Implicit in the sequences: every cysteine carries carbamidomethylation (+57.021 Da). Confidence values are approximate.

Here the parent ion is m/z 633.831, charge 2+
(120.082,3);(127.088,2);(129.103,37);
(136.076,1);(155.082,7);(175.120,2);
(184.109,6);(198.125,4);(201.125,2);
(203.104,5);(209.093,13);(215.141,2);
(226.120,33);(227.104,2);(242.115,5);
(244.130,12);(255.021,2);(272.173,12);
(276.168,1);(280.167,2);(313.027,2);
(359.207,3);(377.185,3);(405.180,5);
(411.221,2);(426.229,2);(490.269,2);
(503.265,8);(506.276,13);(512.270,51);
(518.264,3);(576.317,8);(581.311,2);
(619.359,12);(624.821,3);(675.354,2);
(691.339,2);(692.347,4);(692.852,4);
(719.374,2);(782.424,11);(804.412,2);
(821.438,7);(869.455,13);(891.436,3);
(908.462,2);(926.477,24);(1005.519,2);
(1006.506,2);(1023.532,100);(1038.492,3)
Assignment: DKPGSYIFRPS
Conf.: 0.99
Runners-up: none in contention
PTMs: none
Elemental formula: C58H87N15O17
Bond coverage: 10 of 10
Source protein: E3 ubiquitin-protein ligase CBL-C (CBLC, Q9ULV8)
Species: Homo sapiens
Precursor neutral mass: 1265.647 Da
Residues whose order the peaks leave open: none
Peak annotations:
| m/z | ion |
|---|---|
| 120.082 | imm F |
| 127.088 | int. PG-CO |
| 136.076 | imm Y |
| 155.082 | int. PG |
| 203.104 | y2 |
| 226.120 | b2-H2O |
| 227.104 | b2-NH3 |
| 242.115 | int. PGS |
| 244.130 | b2 |
| 359.207 | y3 |
| 405.180 | int. PGSY |
| 426.229 | y7-H2O++ |
| 503.265 | y9-H2O++ |
| 506.276 | y4 |
| 512.270 | y9++ |
| 518.264 | int. PGSYI |
| 576.317 | y10++ |
| 581.311 | b10++ |
| 619.359 | y5 |
| 624.821 | prec-H2O++ |
| 782.424 | y6 |
| 869.455 | y7 |
| 891.436 | b8-NH3 |
| 908.462 | b8 |
| 926.477 | y8 |
| 1005.519 | y9-H2O |
| 1006.506 | y9-NH3 |
| 1023.532 | y9 |

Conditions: The sample comes from Homo sapiens. The method of fragmentation was HCD.